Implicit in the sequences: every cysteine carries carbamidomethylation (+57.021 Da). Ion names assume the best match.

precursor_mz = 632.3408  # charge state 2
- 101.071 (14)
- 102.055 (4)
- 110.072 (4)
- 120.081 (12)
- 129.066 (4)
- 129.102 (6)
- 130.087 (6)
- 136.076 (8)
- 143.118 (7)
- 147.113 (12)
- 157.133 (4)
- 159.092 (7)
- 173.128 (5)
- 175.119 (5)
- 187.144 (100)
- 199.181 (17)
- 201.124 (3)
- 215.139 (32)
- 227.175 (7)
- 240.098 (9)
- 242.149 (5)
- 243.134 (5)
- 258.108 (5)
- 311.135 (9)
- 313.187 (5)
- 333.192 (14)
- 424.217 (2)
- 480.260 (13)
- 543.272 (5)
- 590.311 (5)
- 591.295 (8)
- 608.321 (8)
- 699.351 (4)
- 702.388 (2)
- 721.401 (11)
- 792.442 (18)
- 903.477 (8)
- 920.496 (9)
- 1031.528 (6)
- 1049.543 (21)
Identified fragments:
147.113	y1
333.192	y2
480.260	y3
608.321	y4
721.401	y5
792.442	y6
920.496	y7
1049.543	y8
215.139	b2
543.272	b5
129.102	y1-H2O
130.087	y1-NH3
590.311	y4-H2O
591.295	y4-NH3
903.477	y7-NH3
1031.528	y8-H2O
187.144	a2
240.098	int(EQ-H2O)
242.149	int(LQ)
243.134	int(LE)
258.108	int(EQ)
313.187	int(QAL)
101.071	imm. Q
102.055	imm. E
120.081	imm. F
159.092	imm. W
Proposed peptide: TLEQALQFWK
Certainty: 0.99
Modifications: none; Precursor mass error: +0.9 ppm; Share of listed intensity explained: 81%; Backbone bonds with an ion: 8 of 9; Protein: DNA primase large subunit (PRIM2, P49643); Observed mass: 1262.667 Da

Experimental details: The sample was prepared from Homo sapiens. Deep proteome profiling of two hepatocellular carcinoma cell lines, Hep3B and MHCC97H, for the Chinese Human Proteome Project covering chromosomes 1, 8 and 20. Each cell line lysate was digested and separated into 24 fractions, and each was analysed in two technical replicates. Recorded for this sample: run type: fraction series; strain: Hep3B; material: cells; health: hepatocellular carcinoma; method: Q Exactive, data-dependent LC-MS/MS; fraction: fraction 16. The method of fragmentation was HCD.